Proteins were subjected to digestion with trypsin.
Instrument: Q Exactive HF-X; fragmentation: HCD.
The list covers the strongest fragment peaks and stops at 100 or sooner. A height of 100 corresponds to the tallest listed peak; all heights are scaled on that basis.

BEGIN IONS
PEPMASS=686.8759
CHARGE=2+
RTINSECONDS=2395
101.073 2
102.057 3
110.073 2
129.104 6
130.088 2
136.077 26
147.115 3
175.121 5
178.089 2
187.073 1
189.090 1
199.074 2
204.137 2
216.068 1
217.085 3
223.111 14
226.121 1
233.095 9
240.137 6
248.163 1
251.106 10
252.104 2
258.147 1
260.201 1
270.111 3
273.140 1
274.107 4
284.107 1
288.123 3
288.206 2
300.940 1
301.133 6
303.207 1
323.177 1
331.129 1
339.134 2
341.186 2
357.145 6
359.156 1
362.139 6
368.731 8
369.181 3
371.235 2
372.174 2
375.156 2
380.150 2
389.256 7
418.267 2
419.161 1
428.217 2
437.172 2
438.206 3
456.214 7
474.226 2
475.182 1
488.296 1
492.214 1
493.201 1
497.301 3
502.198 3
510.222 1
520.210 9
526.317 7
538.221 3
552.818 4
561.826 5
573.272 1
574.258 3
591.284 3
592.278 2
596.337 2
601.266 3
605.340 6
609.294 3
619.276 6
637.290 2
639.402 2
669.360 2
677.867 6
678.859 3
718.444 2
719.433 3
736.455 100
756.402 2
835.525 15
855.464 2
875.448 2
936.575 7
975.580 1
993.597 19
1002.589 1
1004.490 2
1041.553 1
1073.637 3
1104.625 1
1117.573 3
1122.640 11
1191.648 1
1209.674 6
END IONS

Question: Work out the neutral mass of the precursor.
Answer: (m/z − 1.00728) × 2 = 1371.737 Da.

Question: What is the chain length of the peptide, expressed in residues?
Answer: The peptide is 12 residues long.

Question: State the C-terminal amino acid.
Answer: R (arginine).

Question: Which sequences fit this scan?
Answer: YSEGTVPLHTLR - 99%

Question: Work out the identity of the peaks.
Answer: 175.12 -> y1 +R; 288.21 -> y2 +L; 389.26 -> y3 +T; 526.32 -> y4 +H; 639.40 -> y5 +L; 736.46 -> y6 +P; 368.73 -> y6++; 835.53 -> y7 +V; 418.27 -> y7++; 936.58 -> y8 +T; 993.60 -> y9 +G; 497.30 -> y9++; 1122.64 -> y10 +E; 561.83 -> y10++; 1209.67 -> y11 +S; 605.34 -> y11++; 251.11 -> b2 +YS; 380.15 -> b3 +E; 437.17 -> b4 +G; 538.22 -> b5 +T; 637.29 -> b6 +V; 718.44 -> y6-H2O; 719.43 -> y6-NH3; 975.58 -> y9-H2O; 488.30 -> y9-H2O++; 1104.63 -> y10-H2O; 552.82 -> y10-H2O++; 596.34 -> y11-H2O++; 233.10 -> b2-H2O; 362.14 -> b3-H2O; 419.16 -> b4-H2O; 520.21 -> b5-H2O; 619.28 -> b6-H2O; 223.11 -> a2; 510.22 -> a5; 609.29 -> a6; 677.87 -> precursor-H2O++; 187.07 -> int. EG; 189.09 -> int. SE-CO; 199.07 -> int. SE-H2O; 217.09 -> int. SE; 240.14 -> int. GTV-H2O; 258.15 -> int. GTV; 270.11 -> int. EGT-H2O; 274.11 -> int. SEG; 288.12 -> int. EGT; 375.16 -> int. SEGT; 102.06 -> imm E; 110.07 -> imm H; 136.08 -> imm Y

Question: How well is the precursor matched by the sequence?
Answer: Calculated m/z: 686.8646; error: +16.4 ppm.

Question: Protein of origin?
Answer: Small ribosomal subunit protein uS3 (rpsC, A0A2R7ZUJ7, Carnobacterium divergens), residues 167 to 178 (not unique: other genes encoding it, 2).

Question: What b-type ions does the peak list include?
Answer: b2, b3, b4, b5 and b6.